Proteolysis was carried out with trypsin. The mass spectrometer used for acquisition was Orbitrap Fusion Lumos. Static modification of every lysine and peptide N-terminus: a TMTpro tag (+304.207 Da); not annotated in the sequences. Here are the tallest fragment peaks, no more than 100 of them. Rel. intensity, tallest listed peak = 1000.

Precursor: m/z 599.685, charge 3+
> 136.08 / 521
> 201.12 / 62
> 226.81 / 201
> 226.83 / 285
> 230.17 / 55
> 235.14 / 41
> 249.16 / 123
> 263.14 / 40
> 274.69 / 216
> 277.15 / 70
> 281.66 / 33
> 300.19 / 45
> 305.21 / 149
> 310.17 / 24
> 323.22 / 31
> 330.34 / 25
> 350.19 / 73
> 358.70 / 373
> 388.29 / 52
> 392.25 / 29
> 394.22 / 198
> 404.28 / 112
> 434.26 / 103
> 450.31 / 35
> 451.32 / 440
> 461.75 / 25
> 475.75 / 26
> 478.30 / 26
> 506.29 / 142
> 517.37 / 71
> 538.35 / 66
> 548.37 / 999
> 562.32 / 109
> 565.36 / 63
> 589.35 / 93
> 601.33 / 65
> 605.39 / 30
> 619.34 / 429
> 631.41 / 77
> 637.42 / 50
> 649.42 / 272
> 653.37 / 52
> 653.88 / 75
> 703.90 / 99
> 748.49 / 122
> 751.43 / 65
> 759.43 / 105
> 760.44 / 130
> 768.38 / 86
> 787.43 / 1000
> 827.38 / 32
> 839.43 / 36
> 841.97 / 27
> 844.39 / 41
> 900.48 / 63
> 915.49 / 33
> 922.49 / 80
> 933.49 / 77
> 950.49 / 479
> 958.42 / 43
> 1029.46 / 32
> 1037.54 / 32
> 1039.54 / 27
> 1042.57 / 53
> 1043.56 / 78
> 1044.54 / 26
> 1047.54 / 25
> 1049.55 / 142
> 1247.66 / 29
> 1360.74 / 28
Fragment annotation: 451.32 -> y1, 548.37 -> y2, 274.69 -> y2^2, 649.42 -> y3, 748.49 -> y4, 434.26 -> b1, 562.32 -> b2, 619.34 -> b3, 787.43 -> b5, 950.49 -> b6, 1049.55 -> b7, 631.41 -> y3-18, 601.33 -> b3-18, 759.43 -> a5, 922.49 -> a6, 201.12 -> internal-VT, 235.14 -> internal-YV-28, 263.14 -> internal-YV, 300.19 -> internal-VVT, 136.08 -> Imm-Y, 305.21 -> tag ion
Top hit: EQGPAYVVTPK
Certainty: secure
Mods: only the fixed ones
Theoretical neutral mass: 1796.0329 Da
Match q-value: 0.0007
Protein's organism: Bdellovibrio bacteriovorus
Precursor neutral mass: 1796.033 Da
Peptide ends: one end was not made by the enzyme